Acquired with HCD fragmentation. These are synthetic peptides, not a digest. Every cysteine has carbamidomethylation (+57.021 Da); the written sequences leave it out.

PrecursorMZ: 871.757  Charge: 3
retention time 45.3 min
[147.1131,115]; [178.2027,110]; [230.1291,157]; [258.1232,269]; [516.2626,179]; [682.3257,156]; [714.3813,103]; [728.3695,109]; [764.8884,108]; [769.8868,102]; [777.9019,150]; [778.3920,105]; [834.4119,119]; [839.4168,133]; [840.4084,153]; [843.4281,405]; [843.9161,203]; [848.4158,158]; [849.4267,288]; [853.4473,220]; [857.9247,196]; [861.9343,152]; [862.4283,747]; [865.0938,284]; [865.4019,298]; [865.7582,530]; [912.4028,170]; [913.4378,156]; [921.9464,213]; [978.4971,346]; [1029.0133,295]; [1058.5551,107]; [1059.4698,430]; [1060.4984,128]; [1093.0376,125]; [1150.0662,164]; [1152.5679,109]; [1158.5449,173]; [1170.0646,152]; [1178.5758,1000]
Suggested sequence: AWGNQTIQADEKIVFTEYNTER (prob. 0.99)
Modified residues: none; Calculated mass: 2612.2507 Da; Cleavages seen: 12 of 21; Measured neutral mass: 2612.249 Da
Identified fragments:
| m/z | ion |
|---|---|
| 230.13 | a(2) |
| 258.12 | b(2) |
| 682.33 | y(5) |
| 728.37 | b(13)²⁺ |
| 764.89 | y(12)²⁺ |
| 777.90 | b(14)²⁺ |
| 857.92 | y(14)²⁺ |
| 865.76 | p-H2O³⁺ |
| 912.40 | y(7) |
| 913.44 | y(15)-NH3²⁺ |
| 921.95 | y(15)²⁺ |
| 978.50 | y(16)²⁺ |
| 1029.01 | y(17)²⁺ |
| 1059.47 | y(8) |
| 1093.04 | y(18)²⁺ |
| 1150.07 | y(19)²⁺ |
| 1158.54 | y(9) |
| 1170.06 | y(20)-NH3²⁺ |
| 1178.58 | y(20)²⁺ |